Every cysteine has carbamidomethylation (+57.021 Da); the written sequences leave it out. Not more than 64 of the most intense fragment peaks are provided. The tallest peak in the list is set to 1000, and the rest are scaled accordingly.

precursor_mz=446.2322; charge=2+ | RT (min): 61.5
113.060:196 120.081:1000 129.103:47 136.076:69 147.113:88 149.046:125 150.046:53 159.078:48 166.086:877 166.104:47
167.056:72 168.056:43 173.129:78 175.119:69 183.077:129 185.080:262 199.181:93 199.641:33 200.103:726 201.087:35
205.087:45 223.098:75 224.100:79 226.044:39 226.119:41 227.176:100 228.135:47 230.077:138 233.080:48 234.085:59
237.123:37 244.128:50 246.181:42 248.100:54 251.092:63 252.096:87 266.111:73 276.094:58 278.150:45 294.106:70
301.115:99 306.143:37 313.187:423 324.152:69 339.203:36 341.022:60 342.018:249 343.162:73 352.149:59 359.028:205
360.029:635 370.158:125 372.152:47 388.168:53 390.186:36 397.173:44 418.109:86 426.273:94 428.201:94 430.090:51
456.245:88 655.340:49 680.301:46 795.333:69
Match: AQIINDAF, 99%
PTMs: none
Elemental formula: C40H62N10O13
Monoisotopic mass: 890.4498 Da
Mass error: +0.1 ppm
Explained intensity: 49%
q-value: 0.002
Protein: Aminopeptidase N (ANPEP, P15144)
Taxon: Homo sapiens
Measured neutral mass: 890.450 Da
Termini: one end was not made by the enzyme
Order not fixed by the main ion series: A1-Q2
Fragment assignments:
| m/z | ion |
|---|---|
| 120.081 | F immonium |
| 166.086 | y1 |
| 183.077 | b2-NH3 |
| 199.181 | int(II-CO) |
| 200.103 | b2 |
| 227.176 | int(II) |
| 228.135 | int(IN) |
| 230.077 | int(ND) |
| 237.123 | y2 |
| 301.115 | int(NDA) |
| 313.187 | b3 |
| 343.162 | int(IND) |
| 352.149 | y3 |
| 426.273 | b4 |
| 456.245 | int(IIND) |
| 655.340 | b6 |

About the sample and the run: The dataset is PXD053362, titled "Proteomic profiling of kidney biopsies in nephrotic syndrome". Derived from Homo sapiens. Conditions of this sample: material: laser-microdissected kidney biopsy tissue (FFPE); clinical group: idiopathic nephrotic syndrome. For digestion, trypsin was used. The spectra come from Orbitrap Exploris 480, and fragmentation was by HCD.